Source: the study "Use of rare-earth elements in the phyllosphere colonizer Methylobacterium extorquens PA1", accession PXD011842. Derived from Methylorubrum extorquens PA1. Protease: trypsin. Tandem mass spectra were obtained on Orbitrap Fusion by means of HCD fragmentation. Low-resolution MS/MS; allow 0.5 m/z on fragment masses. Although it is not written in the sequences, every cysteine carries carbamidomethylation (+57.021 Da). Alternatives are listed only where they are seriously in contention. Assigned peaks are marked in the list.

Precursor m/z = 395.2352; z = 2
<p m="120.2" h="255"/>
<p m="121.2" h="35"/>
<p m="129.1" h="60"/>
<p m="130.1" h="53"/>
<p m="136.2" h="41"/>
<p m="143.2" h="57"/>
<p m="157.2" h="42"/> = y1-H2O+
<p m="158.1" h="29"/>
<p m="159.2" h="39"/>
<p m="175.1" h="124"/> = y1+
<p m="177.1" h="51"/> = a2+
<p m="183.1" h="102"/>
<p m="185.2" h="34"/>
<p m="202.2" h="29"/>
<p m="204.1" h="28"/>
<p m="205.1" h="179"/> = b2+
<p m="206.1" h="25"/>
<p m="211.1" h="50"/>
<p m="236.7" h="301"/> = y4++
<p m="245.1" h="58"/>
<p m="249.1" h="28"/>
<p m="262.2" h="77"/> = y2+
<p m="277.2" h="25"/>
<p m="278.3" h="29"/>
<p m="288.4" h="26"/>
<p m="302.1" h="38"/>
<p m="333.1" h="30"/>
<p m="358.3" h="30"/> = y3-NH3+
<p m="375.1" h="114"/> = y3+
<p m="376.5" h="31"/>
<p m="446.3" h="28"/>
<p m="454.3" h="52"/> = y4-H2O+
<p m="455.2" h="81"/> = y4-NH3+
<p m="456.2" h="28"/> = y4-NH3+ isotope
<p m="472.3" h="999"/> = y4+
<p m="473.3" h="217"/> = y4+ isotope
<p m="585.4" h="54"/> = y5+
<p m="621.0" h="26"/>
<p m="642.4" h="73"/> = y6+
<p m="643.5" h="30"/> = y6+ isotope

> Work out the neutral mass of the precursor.
Subtract 1.00728 from the m/z and multiply the result by 2: 788.456 Da.

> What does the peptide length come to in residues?
7 residues long.

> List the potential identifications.
FGIPISR, probability 0.99

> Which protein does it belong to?
Diaminopimelate decarboxylase (lysA, A0A1S1NZ40), residues 171 to 177.